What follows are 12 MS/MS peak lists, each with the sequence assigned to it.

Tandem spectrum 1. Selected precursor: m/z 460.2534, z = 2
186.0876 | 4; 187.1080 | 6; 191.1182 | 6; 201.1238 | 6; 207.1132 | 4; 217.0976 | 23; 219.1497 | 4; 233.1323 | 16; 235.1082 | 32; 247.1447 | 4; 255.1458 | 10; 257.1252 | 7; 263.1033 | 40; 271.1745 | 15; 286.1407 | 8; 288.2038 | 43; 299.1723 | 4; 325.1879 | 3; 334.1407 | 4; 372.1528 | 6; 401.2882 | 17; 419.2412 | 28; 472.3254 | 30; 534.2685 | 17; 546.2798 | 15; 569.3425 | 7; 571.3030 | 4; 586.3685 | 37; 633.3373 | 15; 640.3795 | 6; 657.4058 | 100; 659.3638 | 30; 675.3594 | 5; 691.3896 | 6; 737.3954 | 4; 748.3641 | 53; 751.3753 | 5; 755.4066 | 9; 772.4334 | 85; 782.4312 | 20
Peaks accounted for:
  288.2038 y2 +IR
  691.3896 y5 +QQF
  271.1745 y2-NH3
  201.1238 a2
Leading candidate: DIQQFIR
Estimated confidence: very likely

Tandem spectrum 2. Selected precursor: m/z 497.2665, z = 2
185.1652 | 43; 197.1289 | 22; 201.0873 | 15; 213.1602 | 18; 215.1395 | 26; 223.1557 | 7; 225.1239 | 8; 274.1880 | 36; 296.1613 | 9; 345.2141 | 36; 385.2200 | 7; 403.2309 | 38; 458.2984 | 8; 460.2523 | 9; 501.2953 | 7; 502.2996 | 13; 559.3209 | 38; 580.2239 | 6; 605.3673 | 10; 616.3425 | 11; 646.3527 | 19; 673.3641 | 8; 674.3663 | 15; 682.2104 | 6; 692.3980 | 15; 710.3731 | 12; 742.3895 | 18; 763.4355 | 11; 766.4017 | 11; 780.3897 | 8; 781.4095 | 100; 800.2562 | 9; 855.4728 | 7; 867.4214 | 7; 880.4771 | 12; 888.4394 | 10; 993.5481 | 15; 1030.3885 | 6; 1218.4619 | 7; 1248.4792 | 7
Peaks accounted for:
  345.2141 y3 +PTK
  458.2984 y4 +I
  605.3673 y5 +F
  692.3980 y6 +S
  763.4355 y7 +A
Leading candidate: ETASFIPTK
Estimated confidence: very likely

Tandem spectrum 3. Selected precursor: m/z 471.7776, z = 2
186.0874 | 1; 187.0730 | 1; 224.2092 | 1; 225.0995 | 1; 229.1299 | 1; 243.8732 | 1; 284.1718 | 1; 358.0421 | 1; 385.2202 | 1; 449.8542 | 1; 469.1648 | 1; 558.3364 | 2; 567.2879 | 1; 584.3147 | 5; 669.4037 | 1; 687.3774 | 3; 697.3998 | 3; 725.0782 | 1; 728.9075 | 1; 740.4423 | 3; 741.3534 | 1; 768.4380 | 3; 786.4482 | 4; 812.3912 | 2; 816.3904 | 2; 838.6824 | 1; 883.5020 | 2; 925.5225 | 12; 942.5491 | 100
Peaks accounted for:
  558.3364 y5
  687.3774 y6 +E
  786.4482 y7 +V
  385.2202 b3 +RVE
  584.3147 b5 +AQ
  697.3998 b6 +L
  768.4380 b7 +A
  229.1299 y2-NH3
  567.2879 b5-NH3
  669.4037 a6
  740.4423 a7
  942.5491 precursor
Leading candidate: RVEAQLAR
Estimated confidence: very likely

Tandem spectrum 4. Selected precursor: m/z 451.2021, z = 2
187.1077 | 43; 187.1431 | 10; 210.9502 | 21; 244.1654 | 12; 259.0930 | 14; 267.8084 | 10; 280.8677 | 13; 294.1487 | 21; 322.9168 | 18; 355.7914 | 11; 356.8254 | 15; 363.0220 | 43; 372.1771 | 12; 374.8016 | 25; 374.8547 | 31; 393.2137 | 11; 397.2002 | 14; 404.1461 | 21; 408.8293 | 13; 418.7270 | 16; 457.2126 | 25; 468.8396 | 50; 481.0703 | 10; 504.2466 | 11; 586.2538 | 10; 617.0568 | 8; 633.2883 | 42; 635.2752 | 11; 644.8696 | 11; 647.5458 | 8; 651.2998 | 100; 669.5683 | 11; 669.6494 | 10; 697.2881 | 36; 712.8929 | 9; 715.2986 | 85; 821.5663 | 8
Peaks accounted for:
  294.1487 y2 +M(ox)K
  457.2126 y3 +Y
  586.2538 y4 +E
  715.2986 y5 +E
  187.1077 b2 +SV
  393.2137 y3-CH4SO
  651.2998 y5-CH4SO
  697.2881 y5-H2O
Leading candidate: SVEEYM(ox)K
Estimated confidence: near certain

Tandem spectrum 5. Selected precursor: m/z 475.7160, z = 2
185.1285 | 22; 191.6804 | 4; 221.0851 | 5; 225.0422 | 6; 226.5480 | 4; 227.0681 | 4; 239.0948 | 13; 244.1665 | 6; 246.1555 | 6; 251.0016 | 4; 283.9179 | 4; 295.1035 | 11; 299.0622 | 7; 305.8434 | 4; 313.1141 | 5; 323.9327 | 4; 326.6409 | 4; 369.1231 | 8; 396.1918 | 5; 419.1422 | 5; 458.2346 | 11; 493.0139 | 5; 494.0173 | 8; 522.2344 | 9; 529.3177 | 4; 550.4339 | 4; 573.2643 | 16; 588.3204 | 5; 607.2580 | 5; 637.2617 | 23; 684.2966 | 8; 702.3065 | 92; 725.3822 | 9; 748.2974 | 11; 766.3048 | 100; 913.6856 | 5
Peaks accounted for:
  246.1555 y2 +AR
  522.2344 y4 +EM(ox)
  637.2617 y5 +D
  766.3048 y6 +E
  185.1285 b2 +AI
  458.2346 y4-CH4SO
  573.2643 y5-CH4SO
  702.3065 y6-CH4SO
  748.2974 y6-H2O
Leading candidate: AIEDEM(ox)AR
Estimated confidence: near certain

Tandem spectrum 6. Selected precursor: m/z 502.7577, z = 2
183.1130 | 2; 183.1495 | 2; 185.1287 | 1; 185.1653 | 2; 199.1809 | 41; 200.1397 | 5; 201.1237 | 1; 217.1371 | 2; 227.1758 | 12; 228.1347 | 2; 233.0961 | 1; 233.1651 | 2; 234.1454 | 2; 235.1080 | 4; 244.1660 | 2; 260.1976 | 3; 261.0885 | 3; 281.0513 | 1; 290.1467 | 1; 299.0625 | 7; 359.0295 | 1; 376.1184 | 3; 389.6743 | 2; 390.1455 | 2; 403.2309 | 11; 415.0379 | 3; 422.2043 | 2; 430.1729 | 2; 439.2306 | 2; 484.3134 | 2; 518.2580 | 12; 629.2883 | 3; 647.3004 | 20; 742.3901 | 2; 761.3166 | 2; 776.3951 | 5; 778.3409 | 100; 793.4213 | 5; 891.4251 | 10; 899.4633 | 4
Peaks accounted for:
  290.1467 y2 +DR
  403.2309 y3 +I
  518.2580 y4 +D
  647.3004 y5 +E
  778.3409 y6 +M
  389.6743 y6 2+
  891.4251 y7 +I
  227.1758 b2 +LI
  629.2883 y5-H2O
  761.3166 y6-NH3
  199.1809 a2
  233.0961 internal ME-CO
  261.0885 internal ME
  376.1184 internal MED
Leading candidate: LIMEDIDR
Estimated confidence: near certain

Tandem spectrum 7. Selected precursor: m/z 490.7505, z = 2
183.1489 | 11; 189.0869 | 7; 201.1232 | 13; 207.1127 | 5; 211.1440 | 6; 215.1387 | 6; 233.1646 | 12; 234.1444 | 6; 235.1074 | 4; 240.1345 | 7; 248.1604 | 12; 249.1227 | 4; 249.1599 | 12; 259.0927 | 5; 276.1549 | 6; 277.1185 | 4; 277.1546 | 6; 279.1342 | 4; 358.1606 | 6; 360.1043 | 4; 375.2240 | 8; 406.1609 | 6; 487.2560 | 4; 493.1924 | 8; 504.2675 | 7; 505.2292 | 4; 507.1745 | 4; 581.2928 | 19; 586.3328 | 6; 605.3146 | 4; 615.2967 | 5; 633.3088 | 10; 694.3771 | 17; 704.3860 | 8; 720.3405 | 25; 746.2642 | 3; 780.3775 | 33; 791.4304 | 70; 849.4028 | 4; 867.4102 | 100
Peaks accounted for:
  276.1549 y2 +EK
  375.2240 y3 +V
  504.2675 y4 +E
  633.3088 y5 +E
  780.3775 y6 +F
  867.4102 y7 +S
  201.1232 b2 +IS
  615.2967 y5-H2O
  849.4028 y7-H2O
  358.1606 internal EEV
  406.1609 internal FEE
  493.1924 internal SFEE
  505.2292 internal FEEV
Leading candidate: ISFEEVEK
Estimated confidence: near certain

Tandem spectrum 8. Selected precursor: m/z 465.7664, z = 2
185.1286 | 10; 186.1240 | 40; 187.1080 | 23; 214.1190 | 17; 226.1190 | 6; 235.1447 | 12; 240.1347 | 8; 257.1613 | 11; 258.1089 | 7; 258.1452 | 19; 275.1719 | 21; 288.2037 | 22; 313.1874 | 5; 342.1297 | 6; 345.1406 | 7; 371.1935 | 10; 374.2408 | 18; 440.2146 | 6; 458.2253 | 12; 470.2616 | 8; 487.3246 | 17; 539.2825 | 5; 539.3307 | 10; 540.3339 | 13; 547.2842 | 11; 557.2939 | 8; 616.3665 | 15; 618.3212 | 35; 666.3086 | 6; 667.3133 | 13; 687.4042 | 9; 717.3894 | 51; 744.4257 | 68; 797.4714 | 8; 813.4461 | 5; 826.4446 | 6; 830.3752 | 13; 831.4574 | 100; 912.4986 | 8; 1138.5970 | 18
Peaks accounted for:
  275.1719 y2 +QK
  374.2408 y3 +V
  487.3246 y4 +L
  616.3665 y5 +E
  687.4042 y6 +A
  744.4257 y7 +G
  831.4574 y8 +S
  187.1080 b2 +VS
  557.2939 b6
  257.1613 y2-H2O
  258.1452 y2-NH3
  813.4461 y8-H2O
  226.1190 b3-H2O
  539.2825 b6-H2O
  258.1089 internal GAE
  345.1406 internal SGAE
  371.1935 internal GAEL
  470.2616 internal ELVQ
Leading candidate: VSGAELVQK
Estimated confidence: near certain

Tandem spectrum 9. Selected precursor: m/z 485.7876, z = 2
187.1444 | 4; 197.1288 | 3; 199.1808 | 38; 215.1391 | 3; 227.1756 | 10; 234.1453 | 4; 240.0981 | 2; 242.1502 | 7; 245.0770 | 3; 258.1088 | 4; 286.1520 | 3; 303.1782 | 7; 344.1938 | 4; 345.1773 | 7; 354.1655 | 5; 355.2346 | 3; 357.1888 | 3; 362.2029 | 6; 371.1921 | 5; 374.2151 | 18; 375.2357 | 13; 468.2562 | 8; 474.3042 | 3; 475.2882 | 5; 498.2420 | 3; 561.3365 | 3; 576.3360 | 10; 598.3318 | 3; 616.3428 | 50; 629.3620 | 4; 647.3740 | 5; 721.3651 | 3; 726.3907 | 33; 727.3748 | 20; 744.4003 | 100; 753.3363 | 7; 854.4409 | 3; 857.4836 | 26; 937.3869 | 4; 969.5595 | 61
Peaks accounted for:
  303.1782 y2 +QR
  374.2151 y3 +A
  616.3428 y5 +EL
  744.4003 y6 +Q
  857.4836 y7 +L
  227.1756 b2 +IL
  355.2346 b3 +Q
  286.1520 y2-NH3
  357.1888 y3-NH3
  598.3318 y5-H2O
  726.3907 y6-H2O
  727.3748 y6-NH3
  199.1808 a2
  240.0981 internal QE-H2O
  242.1502 internal LQ
  258.1088 internal QE
  371.1921 internal LQE
Leading candidate: ILQELAQR
Estimated confidence: near certain

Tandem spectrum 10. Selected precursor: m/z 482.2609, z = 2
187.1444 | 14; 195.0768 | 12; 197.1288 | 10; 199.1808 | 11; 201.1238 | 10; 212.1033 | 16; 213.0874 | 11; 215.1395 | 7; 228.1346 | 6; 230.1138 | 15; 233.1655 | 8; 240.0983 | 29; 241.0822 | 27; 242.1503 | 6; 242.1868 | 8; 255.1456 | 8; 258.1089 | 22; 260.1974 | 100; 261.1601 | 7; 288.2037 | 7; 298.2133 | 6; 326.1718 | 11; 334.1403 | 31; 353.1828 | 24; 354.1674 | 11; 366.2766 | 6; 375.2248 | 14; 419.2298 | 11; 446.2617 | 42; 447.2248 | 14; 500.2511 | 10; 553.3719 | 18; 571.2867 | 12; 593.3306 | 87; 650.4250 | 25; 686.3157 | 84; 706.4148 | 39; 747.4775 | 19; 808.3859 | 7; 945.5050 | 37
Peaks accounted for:
  260.1974 y2 +IK
  375.2248 y3 +D
  446.2617 y4 +A
  593.3306 y5 +F
  706.4148 y6 +I
  258.1089 b2 +QE
  242.1868 y2-H2O
  240.0983 b2-H2O
  241.0822 b2-NH3
  353.1828 b3-H2O
  354.1674 b3-NH3
  500.2511 b4-H2O
  571.2867 b5-H2O
  686.3157 b6-H2O
  230.1138 a2
  233.1655 internal IF-CO
  261.1601 internal IF
  334.1403 internal FAD
  447.2248 internal IFAD
Leading candidate: QEIFADIK
Estimated confidence: near certain

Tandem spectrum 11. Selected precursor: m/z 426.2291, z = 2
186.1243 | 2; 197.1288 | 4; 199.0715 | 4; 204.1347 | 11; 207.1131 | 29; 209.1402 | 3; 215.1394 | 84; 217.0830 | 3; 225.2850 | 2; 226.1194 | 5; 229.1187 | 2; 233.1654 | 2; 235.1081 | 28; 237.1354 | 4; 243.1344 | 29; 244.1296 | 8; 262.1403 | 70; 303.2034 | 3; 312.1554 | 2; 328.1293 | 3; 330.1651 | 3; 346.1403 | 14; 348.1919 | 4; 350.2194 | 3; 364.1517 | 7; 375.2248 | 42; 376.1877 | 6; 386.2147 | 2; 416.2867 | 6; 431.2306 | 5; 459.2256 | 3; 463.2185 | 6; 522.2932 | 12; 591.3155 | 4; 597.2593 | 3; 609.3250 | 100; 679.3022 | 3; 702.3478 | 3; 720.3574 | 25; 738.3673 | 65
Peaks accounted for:
  262.1403 y2 +DK
  375.2248 y3 +L
  522.2932 y4 +F
  609.3250 y5 +S
  738.3673 y6 +E
  243.1344 b2 +LE
  330.1651 b3 +S
  244.1296 y2-H2O
  591.3155 y5-H2O
  720.3574 y6-H2O
  312.1554 b3-H2O
  459.2256 b4-H2O
  215.1394 a2
  199.0715 internal ES-H2O
  207.1131 internal SF-CO
  217.0830 internal ES
  229.1187 internal LD
  235.1081 internal SF
  346.1403 internal ESF-H2O
  348.1919 internal SFL
  364.1517 internal ESF
  376.1877 internal FLD
  463.2185 internal SFLD
Leading candidate: LESFLDK
Estimated confidence: very likely
Not ruled out: LESFIDK [long shot]
These differ only by I and L, which have the same mass.

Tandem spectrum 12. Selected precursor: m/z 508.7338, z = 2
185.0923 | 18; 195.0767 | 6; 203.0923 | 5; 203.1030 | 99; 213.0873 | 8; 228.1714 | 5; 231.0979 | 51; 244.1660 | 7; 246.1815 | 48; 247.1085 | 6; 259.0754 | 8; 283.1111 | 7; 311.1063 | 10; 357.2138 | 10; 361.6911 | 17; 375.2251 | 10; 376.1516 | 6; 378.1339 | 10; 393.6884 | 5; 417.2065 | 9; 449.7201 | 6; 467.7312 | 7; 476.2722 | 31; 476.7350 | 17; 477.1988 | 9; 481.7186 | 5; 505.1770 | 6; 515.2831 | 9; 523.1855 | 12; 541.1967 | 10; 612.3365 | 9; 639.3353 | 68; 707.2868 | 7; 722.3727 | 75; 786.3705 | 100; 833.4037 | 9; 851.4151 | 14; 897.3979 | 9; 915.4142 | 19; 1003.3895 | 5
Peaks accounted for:
  246.1815 y2 +VK
  375.2251 y3 +E
  476.2722 y4 +T
  639.3353 y5 +Y
  786.3705 y6 +M(ox)
  393.6884 y6 2+
  915.4142 y7 +E
  231.0979 b2 +TE
  378.1339 b3 +M(ox)
  541.1967 b4 +Y
  228.1714 y2-H2O
  357.2138 y3-H2O
  722.3727 y6-CH4SO
  361.6911 y6-CH4SO 2+
  851.4151 y7-CH4SO
  897.3979 y7-H2O
  213.0873 b2-H2O
  477.1988 b4-CH4SO
  523.1855 b4-H2O
  707.2868 b6-CH4SO
  203.1030 a2
  476.7350 precursor-CH4SO 2+
  283.1111 internal M(ox)Y-CO
  311.1063 internal M(ox)Y
Leading candidate: TEM(ox)YTEVK
Estimated confidence: near certain

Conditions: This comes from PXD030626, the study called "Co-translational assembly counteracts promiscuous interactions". Source organism: Saccharomyces cerevisiae. enzyme=trypsin. Instrument used: Orbitrap Fusion Lumos. These are deconvoluted peaks, so an ion of higher charge, the precursor included, can appear at its 1+ m/z.